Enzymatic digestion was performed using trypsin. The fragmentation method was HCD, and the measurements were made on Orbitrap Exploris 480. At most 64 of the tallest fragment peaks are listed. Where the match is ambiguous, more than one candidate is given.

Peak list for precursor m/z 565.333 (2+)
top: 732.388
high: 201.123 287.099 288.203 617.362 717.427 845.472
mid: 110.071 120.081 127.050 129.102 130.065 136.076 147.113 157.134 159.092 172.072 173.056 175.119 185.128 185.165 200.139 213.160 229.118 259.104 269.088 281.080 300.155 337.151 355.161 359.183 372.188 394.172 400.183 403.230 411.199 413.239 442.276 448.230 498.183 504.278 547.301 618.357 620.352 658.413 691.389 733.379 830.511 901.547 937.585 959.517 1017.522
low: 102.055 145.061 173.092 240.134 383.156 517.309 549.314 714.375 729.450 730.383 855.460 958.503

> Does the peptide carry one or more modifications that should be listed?
None.

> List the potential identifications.
1. DIALVTTAVAR, probability 0.99

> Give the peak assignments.
y1 175.119 | y5 517.309 | y6 618.357 | y7 717.427 | y8 830.511 | y9 901.547 | b2 229.118 | b3 300.155 | b4 413.239 | y9-H2O^2 442.276 | a2 201.123

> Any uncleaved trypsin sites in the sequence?
None.

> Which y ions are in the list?
y1, y5, y6, y7, y8 and y9.

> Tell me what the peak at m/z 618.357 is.
The peak at m/z 618.357 is assigned to y6, which represents the last 6 residues (TTAVAR), charge 1+.

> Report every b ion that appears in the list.
b2, b3 and b4.